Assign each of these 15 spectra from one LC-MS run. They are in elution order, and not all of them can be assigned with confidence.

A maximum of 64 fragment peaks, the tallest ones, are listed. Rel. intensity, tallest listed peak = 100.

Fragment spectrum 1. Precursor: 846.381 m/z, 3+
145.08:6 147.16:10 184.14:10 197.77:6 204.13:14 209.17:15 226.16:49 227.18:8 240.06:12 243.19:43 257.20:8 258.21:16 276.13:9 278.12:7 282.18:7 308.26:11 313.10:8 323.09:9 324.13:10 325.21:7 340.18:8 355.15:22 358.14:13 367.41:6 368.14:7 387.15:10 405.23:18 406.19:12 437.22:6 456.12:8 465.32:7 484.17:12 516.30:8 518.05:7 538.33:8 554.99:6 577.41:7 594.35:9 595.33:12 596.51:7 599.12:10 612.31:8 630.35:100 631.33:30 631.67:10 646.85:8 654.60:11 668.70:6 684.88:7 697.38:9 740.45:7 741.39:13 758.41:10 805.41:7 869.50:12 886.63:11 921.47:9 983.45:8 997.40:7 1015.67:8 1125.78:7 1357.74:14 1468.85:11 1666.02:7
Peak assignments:
mz,ion
147.16,y1
276.13,y2
405.23,y3
758.41,y6
886.63,y7
1357.74,y11
243.19,b2
358.14,b3
258.21,y2-18
516.30,y4-17
740.45,y6-18
741.39,y6-17
869.50,y7-17
226.16,b2-17
340.18,b3-18
921.47,b9-18
630.35,y5 or b6
Match: NQN[+0.9840]SQGDGHIQTNQQQQPQEEK, 80%; something else, 20%
Precursor neutral mass: 2536.121 Da

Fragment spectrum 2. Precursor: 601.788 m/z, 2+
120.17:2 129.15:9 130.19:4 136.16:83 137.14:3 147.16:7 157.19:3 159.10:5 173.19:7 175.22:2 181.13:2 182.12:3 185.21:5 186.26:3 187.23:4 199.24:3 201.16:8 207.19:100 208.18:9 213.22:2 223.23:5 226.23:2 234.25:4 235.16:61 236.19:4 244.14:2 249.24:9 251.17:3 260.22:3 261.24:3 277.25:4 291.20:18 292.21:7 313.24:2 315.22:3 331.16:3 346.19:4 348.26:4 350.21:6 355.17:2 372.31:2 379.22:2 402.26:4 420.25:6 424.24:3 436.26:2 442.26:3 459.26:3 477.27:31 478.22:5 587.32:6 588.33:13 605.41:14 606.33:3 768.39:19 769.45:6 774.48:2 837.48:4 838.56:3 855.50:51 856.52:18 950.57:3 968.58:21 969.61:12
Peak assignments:
mz,ion
147.16,y1
234.25,y2
291.20,y3
420.25,y4
477.27,y5
605.41,y6
768.39,y7
855.50,y8
968.58,y9
235.16,b2
348.26,b3
129.15,y1-18
402.26,y4-18
459.26,y5-18
587.32,y6-18
588.33,y6-17
837.48,y8-18
950.57,y9-18
207.19,a2
136.16,Imm-Y
478.22,y5 13C
606.33,y6 13C
769.45,y7 13C
838.56,y8-18 13C
856.52,y8 13C
969.61,y9 13C
Match: AYLSYQGEGSK, 99%
Monoisotopic mass: 1201.5615 Da | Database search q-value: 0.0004 | Protein's organism: Apis mellifera | Precursor neutral mass: 1201.561 Da | Residues the ladder does not order: A1-Y2

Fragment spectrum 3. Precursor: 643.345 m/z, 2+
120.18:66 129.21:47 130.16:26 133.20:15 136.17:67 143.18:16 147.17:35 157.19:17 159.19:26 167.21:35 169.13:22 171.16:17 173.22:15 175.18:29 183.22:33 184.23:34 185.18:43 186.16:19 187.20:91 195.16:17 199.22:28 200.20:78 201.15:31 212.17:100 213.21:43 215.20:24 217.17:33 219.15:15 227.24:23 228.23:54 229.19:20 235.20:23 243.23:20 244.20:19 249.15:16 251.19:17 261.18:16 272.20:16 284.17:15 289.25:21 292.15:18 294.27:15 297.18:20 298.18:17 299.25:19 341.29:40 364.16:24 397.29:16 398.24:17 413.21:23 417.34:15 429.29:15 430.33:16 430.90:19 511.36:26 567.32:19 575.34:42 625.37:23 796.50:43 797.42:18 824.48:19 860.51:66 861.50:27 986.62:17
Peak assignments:
mz,ion
147.17,y1
575.34,y5
860.51,y8
430.90,y8(2+)
215.20,b2
129.21,y1-18
187.20,a2
284.17,a3
398.24,a4
294.27,y2 or b3-18
Match: TIPNPSTPALM[+15.9949]K, 75%; something else, 25%
Precursor neutral mass: 1284.675 Da

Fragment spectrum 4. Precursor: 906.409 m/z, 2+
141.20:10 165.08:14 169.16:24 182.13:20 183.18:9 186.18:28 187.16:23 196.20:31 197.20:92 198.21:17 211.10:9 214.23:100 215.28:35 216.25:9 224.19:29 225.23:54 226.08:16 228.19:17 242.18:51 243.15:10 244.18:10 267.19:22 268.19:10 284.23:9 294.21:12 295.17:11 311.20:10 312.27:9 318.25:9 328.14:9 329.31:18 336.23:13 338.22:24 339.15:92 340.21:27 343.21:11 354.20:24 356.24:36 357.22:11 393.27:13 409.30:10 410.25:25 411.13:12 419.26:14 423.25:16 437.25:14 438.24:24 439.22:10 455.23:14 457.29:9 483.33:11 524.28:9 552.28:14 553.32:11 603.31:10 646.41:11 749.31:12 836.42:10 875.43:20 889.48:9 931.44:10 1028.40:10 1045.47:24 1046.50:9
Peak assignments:
mz,ion
182.13,y1
483.33,y4
749.31,y6
836.42,y7
242.18,b2
356.24,b3
455.23,b4
224.19,b2-18
225.23,b2-17
338.22,b3-18
339.15,b3-17
437.25,b4-18
438.24,b4-17
552.28,b5-18
1045.47,b9-18
214.23,a2
328.14,a3
357.22,b3 13C
Match: QLNVDNYESHESTLY, 99%
Monoisotopic mass: 1810.8010 Da | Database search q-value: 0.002 | Protein's organism: Apis mellifera | Precursor neutral mass: 1810.803 Da | Residues the ladder does not order: Q1-L2, D5-E8, H10-E11, S12-L14

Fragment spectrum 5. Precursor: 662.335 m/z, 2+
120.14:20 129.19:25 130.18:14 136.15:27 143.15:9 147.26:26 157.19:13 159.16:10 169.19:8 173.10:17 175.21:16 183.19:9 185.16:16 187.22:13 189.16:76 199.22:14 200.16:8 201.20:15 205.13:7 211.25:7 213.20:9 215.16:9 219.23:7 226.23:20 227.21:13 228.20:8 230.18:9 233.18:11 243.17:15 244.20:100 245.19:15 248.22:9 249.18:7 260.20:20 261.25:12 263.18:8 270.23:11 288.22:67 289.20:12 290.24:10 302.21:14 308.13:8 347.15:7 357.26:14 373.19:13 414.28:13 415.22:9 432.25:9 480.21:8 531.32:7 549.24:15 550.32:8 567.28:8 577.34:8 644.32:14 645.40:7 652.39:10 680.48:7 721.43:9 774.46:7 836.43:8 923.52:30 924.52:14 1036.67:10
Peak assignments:
mz,ion
147.26,y1
244.20,y2
357.26,y3
414.28,y4
577.34,y5
721.43,y7
836.43,y8
923.52,y9
1036.67,y10
189.16,b2
288.22,b3
129.19,y1-18
226.23,y2-18
270.23,b3-18
260.20,a3
136.15,Imm-Y
924.52,y9 13C
Match: MGVLSDGSYGIPK, 99%
Monoisotopic mass: 1322.6540 Da | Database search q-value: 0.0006 | Precursor neutral mass: 1322.655 Da | Residues the ladder does not order: M1-G2, G7-S8

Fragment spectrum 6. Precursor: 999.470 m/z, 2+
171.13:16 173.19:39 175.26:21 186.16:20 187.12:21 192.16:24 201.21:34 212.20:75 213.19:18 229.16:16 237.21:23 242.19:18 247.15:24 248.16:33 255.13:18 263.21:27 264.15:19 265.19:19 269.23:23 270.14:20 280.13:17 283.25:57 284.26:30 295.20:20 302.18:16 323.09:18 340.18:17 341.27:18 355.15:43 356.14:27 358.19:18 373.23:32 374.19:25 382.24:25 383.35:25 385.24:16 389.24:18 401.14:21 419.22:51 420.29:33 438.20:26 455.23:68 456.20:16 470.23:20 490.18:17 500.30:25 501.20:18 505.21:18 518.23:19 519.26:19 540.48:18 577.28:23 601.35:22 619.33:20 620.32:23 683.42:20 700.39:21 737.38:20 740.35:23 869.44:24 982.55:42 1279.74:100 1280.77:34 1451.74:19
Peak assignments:
mz,ion
248.16,y2
577.28,y5
740.35,y6
869.44,y7
982.55,y8
1279.74,y11
1451.74,y13
247.15,b2-18
237.21,a2
1280.77,y11 13C
Match: YTPNAGDPTVLEYDDVTK, 90%
Monoisotopic mass: 1996.9266 Da | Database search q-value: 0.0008 | Protein's organism: Apis mellifera | Precursor neutral mass: 1996.925 Da | Residues the ladder does not order: Y1-A5, G6-D7, P8-V10, D14-V16, T17-K18

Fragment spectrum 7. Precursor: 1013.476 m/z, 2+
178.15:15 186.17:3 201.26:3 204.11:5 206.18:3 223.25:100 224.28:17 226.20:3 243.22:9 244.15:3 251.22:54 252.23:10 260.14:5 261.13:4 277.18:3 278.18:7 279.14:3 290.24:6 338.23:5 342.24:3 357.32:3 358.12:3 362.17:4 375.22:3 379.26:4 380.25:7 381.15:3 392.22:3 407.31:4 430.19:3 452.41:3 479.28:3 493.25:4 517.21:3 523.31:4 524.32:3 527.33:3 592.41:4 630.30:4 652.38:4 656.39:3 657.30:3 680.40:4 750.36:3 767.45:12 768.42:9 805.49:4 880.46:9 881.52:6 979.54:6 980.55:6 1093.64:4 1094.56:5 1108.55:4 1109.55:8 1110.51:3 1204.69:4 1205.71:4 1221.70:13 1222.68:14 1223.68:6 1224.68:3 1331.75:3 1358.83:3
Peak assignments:
mz,ion
278.18,y2
392.22,y3
805.49,y6
251.22,b2
338.23,b3
452.41,b4
523.31,b5
652.38,b6
767.45,b7
880.46,b8
979.54,b9
1093.64,b10
1221.70,b11
1358.83,b12
260.14,y2-18
375.22,y3-17
750.36,b7-17
1204.69,b11-17
223.25,a2
881.52,b8 13C
1205.71,b11-17 13C
Match: HISNAEDIVNQHIYNQM, 99%
Monoisotopic mass: 2024.9374 Da | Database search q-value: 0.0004 | Precursor neutral mass: 2024.937 Da | Residues the ladder does not order: H1-I2, I13-Y14, Q16-M17

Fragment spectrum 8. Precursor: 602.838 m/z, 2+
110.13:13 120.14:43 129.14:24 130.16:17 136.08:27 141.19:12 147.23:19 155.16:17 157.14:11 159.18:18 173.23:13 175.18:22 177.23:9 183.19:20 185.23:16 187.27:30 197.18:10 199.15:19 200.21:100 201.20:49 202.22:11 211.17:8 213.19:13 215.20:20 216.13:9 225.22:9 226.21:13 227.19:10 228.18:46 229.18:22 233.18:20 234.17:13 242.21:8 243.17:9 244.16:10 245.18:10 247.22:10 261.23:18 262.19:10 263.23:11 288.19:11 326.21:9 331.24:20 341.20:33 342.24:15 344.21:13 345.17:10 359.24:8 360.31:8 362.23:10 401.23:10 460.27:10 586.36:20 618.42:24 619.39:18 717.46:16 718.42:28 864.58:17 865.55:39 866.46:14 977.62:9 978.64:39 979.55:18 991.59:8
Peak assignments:
mz,ion
175.18,y1
331.24,y3
460.27,y4
618.42,y6
717.46,y7
359.24,y7(2+)
864.58,y8
977.62,y9
228.18,b2
341.20,b3
157.14,y1-18
215.20,y2-17
211.17,b2-17
200.21,a2
120.14,Imm-F
Match: NILFVASEVGR, 99%
Monoisotopic mass: 1203.6612 Da | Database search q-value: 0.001 | Protein's organism: Apis mellifera | Precursor neutral mass: 1203.661 Da | Residues the ladder does not order: N1-I2, A6-S7, V9-G10

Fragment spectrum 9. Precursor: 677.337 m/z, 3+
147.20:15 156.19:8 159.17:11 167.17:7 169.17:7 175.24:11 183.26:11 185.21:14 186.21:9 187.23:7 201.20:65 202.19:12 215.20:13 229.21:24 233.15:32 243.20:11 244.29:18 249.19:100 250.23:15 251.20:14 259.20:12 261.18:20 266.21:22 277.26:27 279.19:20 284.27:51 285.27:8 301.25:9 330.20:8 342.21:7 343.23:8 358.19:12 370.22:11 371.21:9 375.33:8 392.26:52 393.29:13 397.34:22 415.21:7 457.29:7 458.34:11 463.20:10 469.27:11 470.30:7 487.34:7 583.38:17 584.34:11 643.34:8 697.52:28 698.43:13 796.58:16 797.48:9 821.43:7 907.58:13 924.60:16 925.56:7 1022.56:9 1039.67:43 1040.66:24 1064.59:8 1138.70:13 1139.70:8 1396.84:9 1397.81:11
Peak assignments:
mz,ion
147.20,y1
284.27,y2
397.34,y3
583.38,y4
697.52,y5
796.58,y6
924.60,y7
1039.67,y8
1138.70,y9
1396.84,y12
277.26,b2
392.26,b3
266.21,y2-18
907.58,y7-17
1022.56,y8-17
259.20,b2-18
249.19,a2
159.17,Imm-W
393.29,b3 13C
698.43,y5 13C
797.48,y6 13C
925.56,y7 13C
1040.66,y8 13C
1139.70,y9 13C
Match: LYDIEGSNVDQVNWLHK, 99%
Monoisotopic mass: 2028.9905 Da | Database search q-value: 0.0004 | Precursor neutral mass: 2028.989 Da | Residues the ladder does not order: L1-Y2, I4-E5, G6-N8

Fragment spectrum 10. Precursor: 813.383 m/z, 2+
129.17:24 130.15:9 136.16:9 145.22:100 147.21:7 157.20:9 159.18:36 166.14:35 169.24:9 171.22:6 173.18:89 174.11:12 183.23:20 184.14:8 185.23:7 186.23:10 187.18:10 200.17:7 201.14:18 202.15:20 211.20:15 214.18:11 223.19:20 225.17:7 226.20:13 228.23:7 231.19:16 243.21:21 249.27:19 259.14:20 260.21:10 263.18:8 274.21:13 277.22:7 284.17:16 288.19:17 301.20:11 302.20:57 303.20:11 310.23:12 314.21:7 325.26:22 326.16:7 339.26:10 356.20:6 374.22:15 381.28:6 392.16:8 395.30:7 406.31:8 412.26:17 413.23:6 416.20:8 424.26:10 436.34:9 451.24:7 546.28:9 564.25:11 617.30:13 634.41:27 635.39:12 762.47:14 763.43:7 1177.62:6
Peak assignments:
mz,ion
166.14,y1
223.19,y2
310.23,y3
424.26,y4
634.41,y6
762.47,y7
1177.62,y10
173.18,b2
302.20,b3
564.25,b5
406.31,y4-18
617.30,y6-17
284.17,b3-18
546.28,b5-18
145.22,a2
274.21,a3
159.18,Imm-W
635.39,y6 13C
763.43,y7 13C
Match: TAEFDWNKPINSGF, 99%
Monoisotopic mass: 1624.7522 Da | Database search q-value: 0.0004 | Protein's organism: Apis mellifera | Precursor neutral mass: 1624.751 Da | Residues the ladder does not order: T1-A2, W6-N7, P9-I10

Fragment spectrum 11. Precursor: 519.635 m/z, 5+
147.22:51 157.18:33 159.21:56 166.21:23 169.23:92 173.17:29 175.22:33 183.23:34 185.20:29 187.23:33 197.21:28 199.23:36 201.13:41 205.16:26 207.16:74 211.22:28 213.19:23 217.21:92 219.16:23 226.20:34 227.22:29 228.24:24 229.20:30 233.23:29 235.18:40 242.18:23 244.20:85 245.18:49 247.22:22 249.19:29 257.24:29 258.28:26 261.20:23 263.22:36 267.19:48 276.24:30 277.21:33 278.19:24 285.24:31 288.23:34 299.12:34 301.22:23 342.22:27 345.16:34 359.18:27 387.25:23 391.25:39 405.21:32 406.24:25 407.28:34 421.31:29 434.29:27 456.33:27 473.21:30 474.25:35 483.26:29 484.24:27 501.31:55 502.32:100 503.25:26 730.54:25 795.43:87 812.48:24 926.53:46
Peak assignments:
mz,ion
147.22,y1
244.20,y2
345.16,y3
173.17,y3(2+)
474.25,y4
730.54,y6
434.29,y7(2+)
159.21,b2
226.20,y2-18
456.33,y4-18
Match: ASFFGDFGFHFGGESHHQQETPK, 90%
Monoisotopic mass: 2593.1411 Da | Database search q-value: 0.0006 | Protein's organism: Apis mellifera | Precursor neutral mass: 2593.139 Da | Residues the ladder does not order: A1-S2, F3-H16

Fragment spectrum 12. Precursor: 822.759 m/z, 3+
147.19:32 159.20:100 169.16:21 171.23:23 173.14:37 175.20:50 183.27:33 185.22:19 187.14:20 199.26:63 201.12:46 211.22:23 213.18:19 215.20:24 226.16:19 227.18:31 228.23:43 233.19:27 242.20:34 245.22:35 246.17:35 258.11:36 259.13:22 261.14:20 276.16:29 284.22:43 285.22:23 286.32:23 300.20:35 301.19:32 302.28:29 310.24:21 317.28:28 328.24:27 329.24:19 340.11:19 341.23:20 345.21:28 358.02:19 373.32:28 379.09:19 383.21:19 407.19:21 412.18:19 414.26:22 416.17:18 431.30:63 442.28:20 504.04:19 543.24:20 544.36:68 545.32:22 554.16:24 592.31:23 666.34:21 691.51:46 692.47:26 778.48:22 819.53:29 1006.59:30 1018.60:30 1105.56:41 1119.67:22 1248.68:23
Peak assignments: no ion series assigned
Match: no confident match
Precursor neutral mass: 2465.255 Da

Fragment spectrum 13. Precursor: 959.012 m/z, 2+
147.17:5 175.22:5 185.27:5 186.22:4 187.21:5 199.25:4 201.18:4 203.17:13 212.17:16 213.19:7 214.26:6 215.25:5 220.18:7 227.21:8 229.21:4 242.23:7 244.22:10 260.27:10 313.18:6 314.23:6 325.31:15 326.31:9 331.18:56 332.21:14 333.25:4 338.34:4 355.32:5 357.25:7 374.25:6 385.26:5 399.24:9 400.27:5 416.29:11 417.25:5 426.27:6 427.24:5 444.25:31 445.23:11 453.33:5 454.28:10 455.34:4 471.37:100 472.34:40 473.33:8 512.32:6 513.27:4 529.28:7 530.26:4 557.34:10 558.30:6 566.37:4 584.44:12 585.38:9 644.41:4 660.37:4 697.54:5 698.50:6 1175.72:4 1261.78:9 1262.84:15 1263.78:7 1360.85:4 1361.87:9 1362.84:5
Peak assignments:
mz,ion
147.17,y1
260.27,y2
374.25,y3
471.37,y4
584.44,y5
697.54,y6
1261.78,y12
1360.85,y13
203.17,b2
331.18,b3
444.25,b4
557.34,b5
242.23,y2-18
357.25,y3-17
453.33,y4-18
454.28,y4-17
566.37,y5-18
313.18,b3-18
314.23,b3-17
426.27,b4-18
175.22,a2
416.29,a4
529.28,a5
445.23,b4 13C
472.34,y4 13C
Match: SDQILVSSSSTDLLPNLK, 99%
Monoisotopic mass: 1916.0102 Da | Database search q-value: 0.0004 | Protein's organism: Apis mellifera | Precursor neutral mass: 1916.009 Da | Residues the ladder does not order: S1-D2, S7-D12

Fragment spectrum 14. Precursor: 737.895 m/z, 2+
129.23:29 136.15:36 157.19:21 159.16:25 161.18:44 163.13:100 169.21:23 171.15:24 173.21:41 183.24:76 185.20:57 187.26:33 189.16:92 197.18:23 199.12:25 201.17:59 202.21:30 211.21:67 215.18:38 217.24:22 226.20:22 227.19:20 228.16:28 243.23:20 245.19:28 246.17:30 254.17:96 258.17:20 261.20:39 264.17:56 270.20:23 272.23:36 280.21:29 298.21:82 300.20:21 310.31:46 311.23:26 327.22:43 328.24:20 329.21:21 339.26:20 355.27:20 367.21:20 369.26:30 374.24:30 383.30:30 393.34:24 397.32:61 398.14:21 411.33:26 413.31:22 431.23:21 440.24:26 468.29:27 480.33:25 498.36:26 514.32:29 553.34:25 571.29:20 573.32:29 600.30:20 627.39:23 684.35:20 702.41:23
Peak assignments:
mz,ion
163.13,y2
264.17,y3
573.32,y6
159.16,b2
272.23,b3
702.41,b7
254.17,b3-18
514.32,b5-18
627.39,b6-18
684.35,b7-18
Match: GTLMELGISPIVTSG, 80%; something else, 20%
Precursor neutral mass: 1473.775 Da

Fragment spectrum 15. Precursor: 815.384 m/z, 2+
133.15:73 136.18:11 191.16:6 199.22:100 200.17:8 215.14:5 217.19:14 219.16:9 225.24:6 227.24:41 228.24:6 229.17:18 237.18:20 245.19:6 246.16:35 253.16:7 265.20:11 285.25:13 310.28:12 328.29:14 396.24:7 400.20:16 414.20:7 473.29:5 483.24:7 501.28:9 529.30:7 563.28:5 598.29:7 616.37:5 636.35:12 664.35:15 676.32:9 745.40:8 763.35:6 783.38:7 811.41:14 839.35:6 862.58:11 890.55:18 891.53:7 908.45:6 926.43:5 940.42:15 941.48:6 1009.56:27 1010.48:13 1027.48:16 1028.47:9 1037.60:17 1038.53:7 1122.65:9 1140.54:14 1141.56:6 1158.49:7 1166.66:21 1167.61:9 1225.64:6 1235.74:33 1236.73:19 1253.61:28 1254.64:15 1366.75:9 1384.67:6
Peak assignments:
mz,ion
133.15,y1
246.16,y2
227.24,b2
328.29,b3
890.55,b7
1037.60,b8
1166.66,b9
1253.61,b10
1384.67,b11
229.17,y2-17
310.28,b3-18
473.29,b4-18
1235.74,b10-18
1366.75,b11-18
199.22,a2
1009.56,a8
1225.64,a10
136.18,Imm-Y
891.53,b7 13C
1038.53,b8 13C
1167.61,b9 13C
1236.73,b10-18 13C
1254.64,b10 13C
Match: LITYFDHFESMLN, 99%
Monoisotopic mass: 1628.7545 Da | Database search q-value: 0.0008 | Protein's organism: Apis mellifera | Precursor neutral mass: 1628.753 Da | Residues the ladder does not order: Y4-H7

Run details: Species of origin: Apis mellifera. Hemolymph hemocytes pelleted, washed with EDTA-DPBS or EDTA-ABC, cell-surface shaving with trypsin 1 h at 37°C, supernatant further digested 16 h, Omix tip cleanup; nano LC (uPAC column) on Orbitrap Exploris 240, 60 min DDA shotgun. Sample details: material: hemocytes; extract: cell-surface tryptic shaving peptides. Enzymatic digestion was performed using trypsin. Peptides were fragmented with HCD and the spectra were recorded on Orbitrap Exploris 240. Fragment masses are of low resolution, good to about 0.5 m/z.